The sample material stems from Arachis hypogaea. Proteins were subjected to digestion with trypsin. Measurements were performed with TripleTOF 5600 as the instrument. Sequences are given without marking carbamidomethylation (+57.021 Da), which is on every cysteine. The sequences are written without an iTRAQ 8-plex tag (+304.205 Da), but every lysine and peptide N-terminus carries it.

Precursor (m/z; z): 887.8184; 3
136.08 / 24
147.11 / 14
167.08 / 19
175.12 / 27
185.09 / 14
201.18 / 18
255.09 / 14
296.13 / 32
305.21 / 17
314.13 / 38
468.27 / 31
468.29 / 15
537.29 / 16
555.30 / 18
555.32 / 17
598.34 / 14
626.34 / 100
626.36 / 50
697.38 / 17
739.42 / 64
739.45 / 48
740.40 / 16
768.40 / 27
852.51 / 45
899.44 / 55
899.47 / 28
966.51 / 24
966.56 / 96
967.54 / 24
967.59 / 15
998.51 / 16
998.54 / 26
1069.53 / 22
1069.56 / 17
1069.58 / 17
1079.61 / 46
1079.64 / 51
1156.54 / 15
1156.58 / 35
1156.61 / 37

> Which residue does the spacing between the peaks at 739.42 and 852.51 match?
The gap comes to 113.09. The residue that fits is leucine or isoleucine (L/I), residue mass 113.08.

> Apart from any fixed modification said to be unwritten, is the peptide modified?
No.

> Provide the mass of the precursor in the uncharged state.
(m/z − 1.00728) × 3 = 2660.433 Da.

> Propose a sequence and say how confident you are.
YSAILNIPSELSAVMAANHVTR
Confidence: confident, 99%

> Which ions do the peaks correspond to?
136.08 = imm Y, 175.12 = y1, 305.21 = tag ion, 314.13 = int PSE, 468.27 = b1, 537.29 = b2-18, 555.32 = b2, 598.34 = a3, 626.34 = b3, 697.38 = y6, 739.42 = b4, 768.40 = y7, 852.51 = b5, 899.44 = y8, 966.56 = b6, 998.51 = y9, 1069.56 = y10, 1079.64 = b7, 1156.58 = y11

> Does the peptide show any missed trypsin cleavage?
No missed sites.

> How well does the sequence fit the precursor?
Calculated m/z: 887.8160; error: +2.7 ppm.